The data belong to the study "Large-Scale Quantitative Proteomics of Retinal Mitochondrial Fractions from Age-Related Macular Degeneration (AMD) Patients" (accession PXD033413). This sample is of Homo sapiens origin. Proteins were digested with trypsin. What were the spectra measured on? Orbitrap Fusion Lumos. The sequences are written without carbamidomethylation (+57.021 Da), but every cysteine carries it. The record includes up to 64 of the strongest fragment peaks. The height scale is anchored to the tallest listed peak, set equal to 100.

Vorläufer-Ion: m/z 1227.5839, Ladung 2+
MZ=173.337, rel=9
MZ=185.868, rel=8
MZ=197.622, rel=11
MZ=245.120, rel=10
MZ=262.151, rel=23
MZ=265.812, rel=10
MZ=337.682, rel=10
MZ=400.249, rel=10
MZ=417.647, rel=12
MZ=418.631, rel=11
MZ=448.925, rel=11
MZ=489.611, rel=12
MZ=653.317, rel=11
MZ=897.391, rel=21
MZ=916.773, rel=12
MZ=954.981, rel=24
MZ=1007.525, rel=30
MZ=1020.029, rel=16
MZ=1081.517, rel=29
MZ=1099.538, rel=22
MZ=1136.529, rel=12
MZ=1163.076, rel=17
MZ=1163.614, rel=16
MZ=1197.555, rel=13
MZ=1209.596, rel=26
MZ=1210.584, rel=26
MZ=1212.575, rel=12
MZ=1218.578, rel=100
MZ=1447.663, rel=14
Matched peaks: 262.151 (y2 +SR), 1007.525 (y9), 1163.614 (y10 +R), 954.981 (y18++), 1163.076 (y22++), 1447.663 (b14), 245.120 (y2-NH3), 1218.578 (parent-H2O++)
Top hit: EASEEAFSGSAQPRPPSVVHESR - weak